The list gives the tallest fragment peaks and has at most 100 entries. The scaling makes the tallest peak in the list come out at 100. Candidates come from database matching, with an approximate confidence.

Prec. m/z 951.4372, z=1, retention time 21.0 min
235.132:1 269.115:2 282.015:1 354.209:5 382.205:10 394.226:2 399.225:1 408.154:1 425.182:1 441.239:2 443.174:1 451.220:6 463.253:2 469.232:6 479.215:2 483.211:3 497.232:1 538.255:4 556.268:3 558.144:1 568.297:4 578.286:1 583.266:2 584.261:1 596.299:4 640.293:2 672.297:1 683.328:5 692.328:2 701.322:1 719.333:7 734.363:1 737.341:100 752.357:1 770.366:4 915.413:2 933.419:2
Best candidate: DVPGGGISSY (firm, 99%)
Formula: C41H62N10O16; Calculated monoisotopic mass: 950.4345 Da; Bond coverage: 7 of 9; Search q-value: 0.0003; Measured neutral mass: 950.430 Da
Identified fragments: y2 = 269.115; PGGGI internal = 382.205; y4-H2O = 451.220; y4 = 469.232; b6 = 483.211; a7 = 568.297; b7-H2O = 578.286; y6 = 583.266; y6 iso1 = 584.261; b7 = 596.299; y7 = 640.293; b8 = 683.328; y8-H2O = 719.333; y8 = 737.341; b9-H2O = 752.357; b9 = 770.366; parent-H2O = 933.419

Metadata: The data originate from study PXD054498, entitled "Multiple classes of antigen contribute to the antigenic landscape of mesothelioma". The analysed material came from Homo sapiens. Conditions of this sample: material: pleural effusion cells; clinical group: epithelioid malignant pleural mesothelioma; extract: HLA class I peptides (W6/32 immunoprecipitation). Enzyme field: none; sample not digested. The experiment used Bruker Daltonics timsTOF series as its mass spectrometer.